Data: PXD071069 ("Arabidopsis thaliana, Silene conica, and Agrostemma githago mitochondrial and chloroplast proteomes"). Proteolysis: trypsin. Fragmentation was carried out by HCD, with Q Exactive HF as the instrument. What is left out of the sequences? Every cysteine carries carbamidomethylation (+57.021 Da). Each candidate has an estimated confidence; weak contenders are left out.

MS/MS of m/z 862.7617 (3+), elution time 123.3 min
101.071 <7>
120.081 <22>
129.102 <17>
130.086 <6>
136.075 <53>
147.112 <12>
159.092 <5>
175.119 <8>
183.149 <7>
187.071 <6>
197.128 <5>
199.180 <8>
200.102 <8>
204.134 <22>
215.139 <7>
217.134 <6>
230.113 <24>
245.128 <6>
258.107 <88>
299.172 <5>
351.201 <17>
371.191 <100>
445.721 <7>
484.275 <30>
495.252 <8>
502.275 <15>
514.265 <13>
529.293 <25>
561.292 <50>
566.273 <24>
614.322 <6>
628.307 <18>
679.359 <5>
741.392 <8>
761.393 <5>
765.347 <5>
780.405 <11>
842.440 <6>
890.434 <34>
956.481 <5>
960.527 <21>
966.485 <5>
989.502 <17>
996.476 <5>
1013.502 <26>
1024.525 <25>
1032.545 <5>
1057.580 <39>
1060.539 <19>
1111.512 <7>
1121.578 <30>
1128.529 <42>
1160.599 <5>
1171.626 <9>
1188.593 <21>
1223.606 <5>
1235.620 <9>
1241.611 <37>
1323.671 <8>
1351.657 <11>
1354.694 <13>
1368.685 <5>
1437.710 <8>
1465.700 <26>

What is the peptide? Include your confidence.
VRDGVSFEVAQYNPPFTLPFM(+15.99)R, 99%

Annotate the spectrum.
m/z 101.071: immonium Q
m/z 120.081: b2-NH3++
m/z 136.075: immonium Y
m/z 175.119: y1
m/z 299.172: internal-VAQ
m/z 445.721: b8++
m/z 495.252: b9++
m/z 502.275: y4-CH4SO
m/z 529.293: y9-CH4SO++
m/z 561.292: y9++
m/z 566.273: y4
m/z 614.322: b6
m/z 679.359: y5
m/z 761.393: b7
m/z 780.405: y6
m/z 890.434: b8
m/z 960.527: y8-CH4SO
m/z 989.502: b9
m/z 1024.525: y8
m/z 1032.545: a10
m/z 1057.580: y9-CH4SO
m/z 1060.539: b10
m/z 1121.578: y9
m/z 1160.599: a11
m/z 1171.626: y10-CH4SO
m/z 1188.593: b11
m/z 1235.620: y10
m/z 1323.671: a12
m/z 1351.657: b12
m/z 1437.710: a13
m/z 1465.700: b13

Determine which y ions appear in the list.
y1, y4, y5, y6, y8, y9 and y10.

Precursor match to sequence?
With a calculated m/z of 862.7652, the error comes to -4.0 ppm.